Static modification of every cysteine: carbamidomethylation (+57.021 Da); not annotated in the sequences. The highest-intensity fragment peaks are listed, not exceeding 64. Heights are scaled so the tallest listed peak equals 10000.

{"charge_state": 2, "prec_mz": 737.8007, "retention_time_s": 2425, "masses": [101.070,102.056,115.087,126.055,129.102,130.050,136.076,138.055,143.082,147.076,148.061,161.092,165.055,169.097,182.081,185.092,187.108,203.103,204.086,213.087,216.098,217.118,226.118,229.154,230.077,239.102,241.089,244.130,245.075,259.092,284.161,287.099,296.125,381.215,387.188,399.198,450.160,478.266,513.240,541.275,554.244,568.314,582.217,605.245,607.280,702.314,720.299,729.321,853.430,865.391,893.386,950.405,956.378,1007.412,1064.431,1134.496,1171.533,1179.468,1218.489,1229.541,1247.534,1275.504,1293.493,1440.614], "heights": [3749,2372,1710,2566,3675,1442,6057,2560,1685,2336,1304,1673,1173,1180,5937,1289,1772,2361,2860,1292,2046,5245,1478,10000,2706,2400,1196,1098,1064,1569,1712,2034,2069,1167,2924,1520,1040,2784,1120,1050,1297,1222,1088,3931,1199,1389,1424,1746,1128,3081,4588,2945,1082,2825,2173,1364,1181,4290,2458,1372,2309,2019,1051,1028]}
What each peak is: 182.081: y1+ | 239.102: y2+ | 296.125: y3+ | 582.217: y7+ | 893.386: b11+ | 950.405: b12+ | 1007.412: b13+ | 1064.431: b14+ | 1179.468: b15+ | 450.160: y5-H2O+ | 1218.489: b16-H2O+ | 1275.504: b17-H2O+ | 865.391: a11+ | 230.077: int(GGD) | 287.099: int(GGGD) | 136.076: immonium Y
Leading candidate: GGGGGGSRGSYGGGDGGY
ID confidence: 90%
PTMs: none | Chemical formula: C58H83N21O25 | Theoretical neutral mass: 1473.5869 Da | Matched intensity: 33% | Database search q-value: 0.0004 | Measured neutral mass: 1473.587 Da | Residues the ladder does not order: G1-Y11

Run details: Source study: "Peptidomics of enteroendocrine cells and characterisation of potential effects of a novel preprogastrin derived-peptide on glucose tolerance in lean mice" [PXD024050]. The sample was obtained from Mus musculus. There was no protease digestion in this experiment. Instrument of acquisition: Q Exactive.